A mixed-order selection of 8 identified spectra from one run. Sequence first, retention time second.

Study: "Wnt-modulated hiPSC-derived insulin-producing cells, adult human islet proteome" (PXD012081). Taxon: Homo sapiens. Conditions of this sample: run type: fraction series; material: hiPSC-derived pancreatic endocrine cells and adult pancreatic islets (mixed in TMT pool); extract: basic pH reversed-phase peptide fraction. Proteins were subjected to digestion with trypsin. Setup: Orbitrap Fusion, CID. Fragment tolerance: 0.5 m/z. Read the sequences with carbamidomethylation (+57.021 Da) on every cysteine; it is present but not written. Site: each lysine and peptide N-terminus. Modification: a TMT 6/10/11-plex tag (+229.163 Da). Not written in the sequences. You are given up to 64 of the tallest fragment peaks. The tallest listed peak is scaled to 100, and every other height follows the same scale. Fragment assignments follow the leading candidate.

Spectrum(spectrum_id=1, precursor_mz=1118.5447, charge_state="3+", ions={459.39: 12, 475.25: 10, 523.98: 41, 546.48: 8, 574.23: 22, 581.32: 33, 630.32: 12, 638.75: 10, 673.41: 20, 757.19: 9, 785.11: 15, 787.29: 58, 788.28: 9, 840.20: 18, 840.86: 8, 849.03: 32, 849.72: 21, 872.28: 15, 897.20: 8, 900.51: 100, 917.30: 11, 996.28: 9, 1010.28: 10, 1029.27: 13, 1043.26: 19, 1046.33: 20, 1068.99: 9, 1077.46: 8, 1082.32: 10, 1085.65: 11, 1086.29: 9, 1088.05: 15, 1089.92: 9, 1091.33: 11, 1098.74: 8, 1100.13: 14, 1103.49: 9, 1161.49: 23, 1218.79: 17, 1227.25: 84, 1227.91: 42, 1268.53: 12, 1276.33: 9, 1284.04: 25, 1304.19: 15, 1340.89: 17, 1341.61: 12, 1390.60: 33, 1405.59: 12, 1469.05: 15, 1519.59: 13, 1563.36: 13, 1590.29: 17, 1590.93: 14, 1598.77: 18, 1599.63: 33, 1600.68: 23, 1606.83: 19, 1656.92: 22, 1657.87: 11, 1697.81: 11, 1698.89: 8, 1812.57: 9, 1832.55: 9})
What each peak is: 917.30 is y(6) | 459.39 is y(6)++ | 1046.33 is y(7) +E | 523.98 is y(7)++ | 1161.49 is y(8) +D | 581.32 is y(8)++ | 1276.33 is y(9) +D | 638.75 is y(9)++ | 1405.59 is y(10) +E | 1697.81 is y(12) +EY | 1812.57 is y(13) +D | 1043.26 is y(15)++ +CL | 1227.25 is y(19)++ | 1284.04 is y(20)++ +I | 1340.89 is y(21)++ +N | 1390.60 is y(22)++ +V | 1469.05 is y(24)++ +GV | 1519.59 is y(25)++ +T | 475.25 is b(3) +STG | 574.23 is b(4) +V | 673.41 is b(5) +V | 787.29 is b(6) +N | 900.51 is b(7) +I | 1268.53 is b(11) | 1656.92 is b(14) +CLD | 1590.29 is b(25)++ | 1088.05 is b(18)-H2O++ | 788.28 is b(6) isotope | 1657.87 is b(14) isotope | 1698.89 is y(12) isotope
Possible peptides:
  STGVVNIPAAECLDEYEDDEAGQKER (confident, 99%)
RT (min): 117.3

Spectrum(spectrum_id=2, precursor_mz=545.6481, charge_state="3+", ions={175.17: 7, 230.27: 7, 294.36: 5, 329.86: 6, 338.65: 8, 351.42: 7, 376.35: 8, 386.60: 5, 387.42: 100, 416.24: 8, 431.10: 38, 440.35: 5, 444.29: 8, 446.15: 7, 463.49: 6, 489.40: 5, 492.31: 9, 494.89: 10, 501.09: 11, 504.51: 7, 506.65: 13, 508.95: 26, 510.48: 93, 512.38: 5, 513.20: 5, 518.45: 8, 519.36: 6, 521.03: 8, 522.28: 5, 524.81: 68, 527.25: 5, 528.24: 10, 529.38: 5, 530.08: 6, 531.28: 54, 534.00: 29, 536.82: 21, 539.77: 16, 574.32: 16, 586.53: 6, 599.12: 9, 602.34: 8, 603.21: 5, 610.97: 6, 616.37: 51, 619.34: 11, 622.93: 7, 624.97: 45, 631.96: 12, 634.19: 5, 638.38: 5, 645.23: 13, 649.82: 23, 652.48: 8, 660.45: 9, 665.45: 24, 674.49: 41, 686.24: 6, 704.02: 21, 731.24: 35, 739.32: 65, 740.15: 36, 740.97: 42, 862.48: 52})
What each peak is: 175.17 is y(1) +R | 387.42 is y(3) +VI | 619.34 is y(5) +MT | 862.48 is y(8) +GGE | 489.40 is y(9)++ +D | 524.81 is y(10)++ +A | 294.36 is b(1)++ +K | 329.86 is b(2)++ +A | 444.29 is b(5)++ +DGG | 508.95 is b(6)++ +E | 574.32 is b(7)++ +M | 624.97 is b(8)++ +T | 674.49 is b(9)++ +V | 731.24 is b(10)++ +I | 602.34 is y(5)-NH3 | 665.45 is b(9)-H2O++ | 539.77 is prec-H2O+++
Possible peptides:
  KADGGEMTVIR (confident, 99%)
RT (min): 28.6

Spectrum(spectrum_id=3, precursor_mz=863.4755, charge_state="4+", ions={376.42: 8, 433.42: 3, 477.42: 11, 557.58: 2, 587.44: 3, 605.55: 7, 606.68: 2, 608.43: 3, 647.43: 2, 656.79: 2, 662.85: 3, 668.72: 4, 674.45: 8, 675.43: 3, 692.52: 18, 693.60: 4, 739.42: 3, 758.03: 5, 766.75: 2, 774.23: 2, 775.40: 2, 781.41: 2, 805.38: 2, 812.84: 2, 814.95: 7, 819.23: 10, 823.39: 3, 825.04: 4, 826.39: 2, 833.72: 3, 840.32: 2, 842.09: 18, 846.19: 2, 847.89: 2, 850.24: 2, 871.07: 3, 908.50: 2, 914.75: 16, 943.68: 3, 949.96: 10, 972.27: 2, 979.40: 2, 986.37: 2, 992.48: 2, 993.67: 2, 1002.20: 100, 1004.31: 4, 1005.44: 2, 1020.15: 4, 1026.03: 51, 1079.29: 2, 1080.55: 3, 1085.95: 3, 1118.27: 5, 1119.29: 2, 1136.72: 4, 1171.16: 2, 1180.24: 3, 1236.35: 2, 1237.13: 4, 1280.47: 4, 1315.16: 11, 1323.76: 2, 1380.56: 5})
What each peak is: 376.42 is y(1) +K | 477.42 is y(2) +T | 605.55 is y(3) +Q | 692.52 is y(4) +S | 1002.20 is b(14)++ | 1136.72 is b(17)++ +PAT | 1180.24 is b(18)++ +S | 1323.76 is b(21)++ +ISS | 1380.56 is b(22)++ +I | 587.44 is y(3)-H2O | 1315.16 is b(21)-H2O++ or b(21)-NH3++ | 606.68 is y(3) isotope | 693.60 is y(4) isotope
Possible peptides:
  SQESLTENPSETLKPATSISSISQTK (confident, 99%)
RT (min): 116.5

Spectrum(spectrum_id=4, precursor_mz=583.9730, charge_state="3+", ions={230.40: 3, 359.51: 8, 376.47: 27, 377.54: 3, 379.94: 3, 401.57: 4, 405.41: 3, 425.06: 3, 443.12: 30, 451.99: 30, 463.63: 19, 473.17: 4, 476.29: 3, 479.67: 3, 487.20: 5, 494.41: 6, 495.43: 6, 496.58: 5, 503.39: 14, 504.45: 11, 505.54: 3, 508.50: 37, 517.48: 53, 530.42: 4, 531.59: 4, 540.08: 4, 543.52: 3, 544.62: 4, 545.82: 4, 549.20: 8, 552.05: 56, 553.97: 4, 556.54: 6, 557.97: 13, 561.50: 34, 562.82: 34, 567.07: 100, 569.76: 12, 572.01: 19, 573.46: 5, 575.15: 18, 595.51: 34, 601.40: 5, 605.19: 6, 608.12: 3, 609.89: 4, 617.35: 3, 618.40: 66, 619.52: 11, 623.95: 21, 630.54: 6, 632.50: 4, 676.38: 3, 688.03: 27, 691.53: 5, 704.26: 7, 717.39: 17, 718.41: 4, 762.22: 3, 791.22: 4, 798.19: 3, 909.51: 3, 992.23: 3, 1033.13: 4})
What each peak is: 376.47 is y(1) +K | 561.50 is y(3) +GQ | 618.40 is y(4) +G | 425.06 is y(6)++ +MV | 540.08 is y(8)++ +ET | 451.99 is b(6)++ | 517.48 is b(7)++ +M | 567.07 is b(8)++ +V | 595.51 is b(9)++ +G | 623.95 is b(10)++ +G | 688.03 is b(11)++ +Q | 601.40 is y(4)-NH3 | 443.12 is b(6)-H2O++ | 508.50 is b(7)-H2O++ | 557.97 is b(8)-H2O++ | 717.39 is y(5) or y(11)++ | 377.54 is y(1) isotope | 619.52 is y(4) isotope
Possible peptides:
  SHSMETMVGGQK (confident, 99%)
RT (min): 24.6

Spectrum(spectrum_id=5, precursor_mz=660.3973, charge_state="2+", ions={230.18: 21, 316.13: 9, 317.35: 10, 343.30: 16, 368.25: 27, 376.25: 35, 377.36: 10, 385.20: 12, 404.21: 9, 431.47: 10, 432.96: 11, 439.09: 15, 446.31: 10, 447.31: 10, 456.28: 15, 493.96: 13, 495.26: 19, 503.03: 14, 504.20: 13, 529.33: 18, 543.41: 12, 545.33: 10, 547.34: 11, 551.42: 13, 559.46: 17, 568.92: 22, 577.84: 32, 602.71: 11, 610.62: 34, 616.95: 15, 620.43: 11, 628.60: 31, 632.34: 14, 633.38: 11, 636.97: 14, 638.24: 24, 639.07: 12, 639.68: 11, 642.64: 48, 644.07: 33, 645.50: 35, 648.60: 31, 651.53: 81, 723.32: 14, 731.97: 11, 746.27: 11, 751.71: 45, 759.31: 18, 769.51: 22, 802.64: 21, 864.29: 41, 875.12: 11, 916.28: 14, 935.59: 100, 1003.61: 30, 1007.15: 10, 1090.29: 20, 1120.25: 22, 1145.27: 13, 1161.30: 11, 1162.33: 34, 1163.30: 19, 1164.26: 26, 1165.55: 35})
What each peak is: 385.20 is y(3) +PIR | 456.28 is y(4) +A | 769.51 is y(7) +SLL | 1003.61 is y(9) +SF | 317.35 is b(1) +S | 404.21 is b(2) +S | 551.42 is b(3) +F | 638.24 is b(4) +S | 864.29 is b(6) +LL | 935.59 is b(7) +A | 368.25 is y(3)-NH3 | 620.43 is b(4)-H2O | 376.25 is a(2) | 651.53 is prec-H2O++ | 639.07 is b(4) isotope
Possible peptides:
  SSFSLLAPIR (confident, 99%)
RT (min): 124.0

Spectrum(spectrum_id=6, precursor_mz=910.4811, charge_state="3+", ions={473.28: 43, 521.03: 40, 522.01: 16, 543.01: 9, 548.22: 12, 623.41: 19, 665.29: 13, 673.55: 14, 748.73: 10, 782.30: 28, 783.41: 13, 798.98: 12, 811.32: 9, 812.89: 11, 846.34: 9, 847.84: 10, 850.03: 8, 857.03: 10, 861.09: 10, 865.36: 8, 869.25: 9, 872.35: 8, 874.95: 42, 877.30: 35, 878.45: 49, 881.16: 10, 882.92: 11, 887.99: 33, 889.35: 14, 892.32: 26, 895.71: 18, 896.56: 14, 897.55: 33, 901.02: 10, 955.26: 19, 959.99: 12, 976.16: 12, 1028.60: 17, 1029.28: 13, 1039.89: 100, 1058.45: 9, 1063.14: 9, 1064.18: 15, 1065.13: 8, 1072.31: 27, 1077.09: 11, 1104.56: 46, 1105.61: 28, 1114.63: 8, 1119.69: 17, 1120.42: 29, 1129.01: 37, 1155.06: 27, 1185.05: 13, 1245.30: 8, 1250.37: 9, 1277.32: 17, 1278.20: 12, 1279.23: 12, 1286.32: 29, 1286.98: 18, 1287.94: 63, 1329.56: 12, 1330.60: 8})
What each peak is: 473.28 is y(2) +PK | 673.55 is y(4) +SL | 889.35 is y(6) +SE | 887.99 is y(12)++ | 959.99 is y(14)++ +GS | 1077.09 is y(16)++ +SF | 1185.05 is y(18)++ +ES | 811.32 is b(5) | 955.26 is b(7) +GS | 748.73 is b(10)++ +PSK | 812.89 is b(11)++ +Q | 877.30 is b(12)++ +E | 1029.28 is b(15)++ +SSE | 1129.01 is b(17)++ +SL | 872.35 is y(6)-NH3
Possible peptides:
  MESSFGSPSKQESSESLPK (confident, 99%)
RT (min): 71.2

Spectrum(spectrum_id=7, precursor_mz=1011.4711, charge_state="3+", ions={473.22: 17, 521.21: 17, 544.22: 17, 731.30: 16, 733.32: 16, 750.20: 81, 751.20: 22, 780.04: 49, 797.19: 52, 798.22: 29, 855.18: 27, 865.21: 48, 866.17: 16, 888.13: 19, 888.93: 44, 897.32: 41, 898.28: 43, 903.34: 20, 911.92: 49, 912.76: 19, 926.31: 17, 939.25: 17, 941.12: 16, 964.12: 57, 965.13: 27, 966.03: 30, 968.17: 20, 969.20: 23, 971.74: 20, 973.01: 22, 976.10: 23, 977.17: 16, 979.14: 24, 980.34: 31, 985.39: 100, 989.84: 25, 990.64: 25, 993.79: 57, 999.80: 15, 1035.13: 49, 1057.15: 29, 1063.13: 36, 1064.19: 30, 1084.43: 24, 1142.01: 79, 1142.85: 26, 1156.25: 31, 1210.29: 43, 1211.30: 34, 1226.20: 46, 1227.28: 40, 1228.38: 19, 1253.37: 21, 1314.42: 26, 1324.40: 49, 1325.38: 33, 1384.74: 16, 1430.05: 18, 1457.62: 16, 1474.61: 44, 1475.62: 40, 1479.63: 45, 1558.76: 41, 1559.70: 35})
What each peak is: 750.20 is y(6) | 865.21 is y(7) +D | 964.12 is y(8) +V | 1063.13 is y(9) +V | 1210.29 is y(10) +F | 1324.40 is y(11) +N | 731.30 is y(12)++ +H | 1558.76 is y(13) +P | 780.04 is y(13)++ | 939.25 is y(16)++ +ASC | 897.32 is b(6) | 1057.15 is b(7) +C | 1156.25 is b(8) +V | 1314.42 is b(10) +AS | 1474.61 is b(11) +C | 855.18 is b(13)++ +PH | 911.92 is b(14)++ +N | 985.39 is b(15)++ +F | 1035.13 is b(16)++ +V | 1084.43 is b(17)++ +V | 1142.01 is b(18)++ +D | 1430.05 is b(23)++ | 521.21 is y(4) or b(2) | 751.20 is y(6) isotope | 866.17 is y(7) isotope | 965.13 is y(8) isotope | 1064.19 is y(9) isotope | 1211.30 is y(10) isotope | 1325.38 is y(11) isotope | 1475.62 is b(11) isotope | 1559.70 is y(13) isotope
Possible peptides:
  YQYGGVCVASCPHNFVVDQTSCVR (confident, 99%)
RT (min): 92.3

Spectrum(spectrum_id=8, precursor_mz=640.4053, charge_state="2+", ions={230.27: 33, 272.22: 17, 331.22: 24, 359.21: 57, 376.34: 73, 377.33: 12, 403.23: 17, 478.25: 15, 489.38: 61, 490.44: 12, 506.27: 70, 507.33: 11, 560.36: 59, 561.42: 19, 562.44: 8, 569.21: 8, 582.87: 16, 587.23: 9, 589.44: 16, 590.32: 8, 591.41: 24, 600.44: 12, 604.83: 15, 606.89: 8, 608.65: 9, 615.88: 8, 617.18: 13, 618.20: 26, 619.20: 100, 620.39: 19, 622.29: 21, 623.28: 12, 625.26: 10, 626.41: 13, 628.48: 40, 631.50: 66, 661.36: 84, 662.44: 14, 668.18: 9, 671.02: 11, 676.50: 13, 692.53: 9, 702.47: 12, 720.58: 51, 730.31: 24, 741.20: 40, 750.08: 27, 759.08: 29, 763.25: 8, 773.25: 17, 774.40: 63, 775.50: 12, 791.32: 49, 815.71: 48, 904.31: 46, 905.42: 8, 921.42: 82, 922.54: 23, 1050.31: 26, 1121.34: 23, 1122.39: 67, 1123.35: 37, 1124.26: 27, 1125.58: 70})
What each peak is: 376.34 is y(1) +K | 489.38 is y(2) +L | 560.36 is y(3) +A | 661.36 is y(4) +T | 774.40 is y(5) +L | 921.42 is y(6) +F | 359.21 is b(1) +E | 506.27 is b(2) +F | 619.20 is b(3) +L | 720.58 is b(4) +T | 791.32 is b(5) +A | 904.31 is b(6) +L | 702.47 is b(4)-H2O | 773.25 is b(5)-H2O | 478.25 is a(2) | 591.41 is a(3) | 763.25 is a(5) | 331.22 is a(1) or y(4)++ | 631.50 is prec-H2O++ | 377.33 is y(1) isotope | 490.44 is y(2) isotope | 507.33 is b(2) isotope | 561.42 is y(3) isotope | 620.39 is b(3) isotope | 662.44 is y(4) isotope | 775.50 is y(5) isotope | 905.42 is b(6) isotope | 922.54 is y(6) isotope
Possible peptides:
  EFLTALK (confident, 99%)
RT (min): 111.7